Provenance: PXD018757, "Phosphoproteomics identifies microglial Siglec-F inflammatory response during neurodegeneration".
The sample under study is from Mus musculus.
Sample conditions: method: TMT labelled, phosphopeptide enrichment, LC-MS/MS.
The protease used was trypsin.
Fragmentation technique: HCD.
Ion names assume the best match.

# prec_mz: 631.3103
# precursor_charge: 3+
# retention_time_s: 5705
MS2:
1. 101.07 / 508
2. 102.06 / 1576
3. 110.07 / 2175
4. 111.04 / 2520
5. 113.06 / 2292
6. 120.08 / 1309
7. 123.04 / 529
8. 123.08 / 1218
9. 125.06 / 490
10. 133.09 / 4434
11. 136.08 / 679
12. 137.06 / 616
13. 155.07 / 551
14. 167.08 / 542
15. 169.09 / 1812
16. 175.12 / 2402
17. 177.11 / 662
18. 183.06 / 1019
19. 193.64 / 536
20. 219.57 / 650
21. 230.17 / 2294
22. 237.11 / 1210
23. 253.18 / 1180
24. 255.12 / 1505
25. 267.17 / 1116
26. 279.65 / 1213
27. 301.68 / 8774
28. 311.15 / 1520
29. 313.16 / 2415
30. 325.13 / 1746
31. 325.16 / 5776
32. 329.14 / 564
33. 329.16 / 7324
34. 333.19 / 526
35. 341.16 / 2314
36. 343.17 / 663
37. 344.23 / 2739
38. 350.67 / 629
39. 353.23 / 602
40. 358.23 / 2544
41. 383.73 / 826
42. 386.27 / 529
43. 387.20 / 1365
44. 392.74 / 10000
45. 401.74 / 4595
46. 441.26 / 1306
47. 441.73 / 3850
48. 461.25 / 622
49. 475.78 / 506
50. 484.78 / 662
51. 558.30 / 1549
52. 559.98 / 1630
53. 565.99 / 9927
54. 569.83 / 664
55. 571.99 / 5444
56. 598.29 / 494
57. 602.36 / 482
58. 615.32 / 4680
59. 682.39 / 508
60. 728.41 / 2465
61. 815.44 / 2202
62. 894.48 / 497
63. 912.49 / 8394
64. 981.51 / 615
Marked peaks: 175.12 (y1) | 333.19 (y3) | 461.25 (y4) | 558.30 (y5) | 279.65 (y5^2) | 615.32 (y6) | 728.41 (y7) | 815.44 (y8) | 912.49 (y9) | 386.27 (b1) | 193.64 (b1^2) | 267.17 (b2^2) | 350.67 (b3^2) | 598.29 (y6-17) | 894.48 (y9-18) | 981.51 (y10-98) | 602.36 (b3-98) | 301.68 (b3-98^2) | 358.23 (b4-98^2) | 441.73 (b5-98^2) | 101.07 (Q immonium) | 120.08 (F immonium) | 230.17 (tag ion)
Call: (+229.16)-RFS(+79.97)LS(+79.97)PSLGPQASR
Estimated confidence: very high
Close rivals: none found
Modified residues: a TMT 6/10/11-plex tag on the N-terminus, phosphorylation on S3 and phosphorylation on S5 | Share of listed intensity explained: 35% | Bonds covered: 11 of 13 | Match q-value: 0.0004 | Taxon: Mus musculus | Observed mass: 1890.909 Da